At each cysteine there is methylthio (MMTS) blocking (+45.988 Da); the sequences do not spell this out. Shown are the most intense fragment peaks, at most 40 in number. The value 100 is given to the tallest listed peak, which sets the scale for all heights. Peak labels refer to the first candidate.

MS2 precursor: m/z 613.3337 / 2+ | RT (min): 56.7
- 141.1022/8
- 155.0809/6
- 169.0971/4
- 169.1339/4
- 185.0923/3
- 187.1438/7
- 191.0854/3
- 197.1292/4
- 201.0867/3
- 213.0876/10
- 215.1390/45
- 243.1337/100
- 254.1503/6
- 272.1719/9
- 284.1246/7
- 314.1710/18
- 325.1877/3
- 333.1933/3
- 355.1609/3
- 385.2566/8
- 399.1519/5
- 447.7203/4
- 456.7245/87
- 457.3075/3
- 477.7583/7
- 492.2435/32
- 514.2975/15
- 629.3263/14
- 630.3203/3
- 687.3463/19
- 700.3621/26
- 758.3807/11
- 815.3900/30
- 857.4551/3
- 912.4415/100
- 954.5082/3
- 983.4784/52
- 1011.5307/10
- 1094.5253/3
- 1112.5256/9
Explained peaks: 215.14 is b2 | 687.35 is y5 | 758.38 is y6 | 1011.53 is y9 | 477.76 is y8^2 | 187.14 is a2 | 254.15 is b3-18 | 197.13 is b2-18 | 857.46 is y7 | 333.19 is y2 | 954.51 is y8
Top hit: LTGPVAPQEWK
Est. probability: 99%
Next best: n/a
Mods: none; Formula: C57H88N14O16; Calculated monoisotopic mass: 1224.6503 Da; Mass error: +2.1 ppm; Explained intensity: 17%; Backbone bonds with an ion: 6 of 10; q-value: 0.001; Protein match: Transferrin receptor protein 2 (Tfr2, B2GUY2); Residues: 366-376; Taxon: Rattus norvegicus; Precursor neutral mass: 1224.653 Da; Order not fixed by the main ion series: L1-T2, P7-E9, W10-K11
Probably co-isolated: LEAPDADELPR (2+), giving 243.13 is b2 | 272.17 is y2 | 314.17 is b3 | 385.26 is y3 | 514.30 is y4 | 629.33 is y5 | 700.36 is y6 | 815.39 is y7 | 912.44 is y8 | 983.48 is y9 | 1112.53 is y10

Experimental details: The biological source of the sample is Rattus norvegicus. Experimental condition: strain: BXH6 recombinant inbred; material: liver; genotype: wild type. The digestion used trypsin. Which instrument and fragmentation? Orbitrap Exploris 480 and HCD.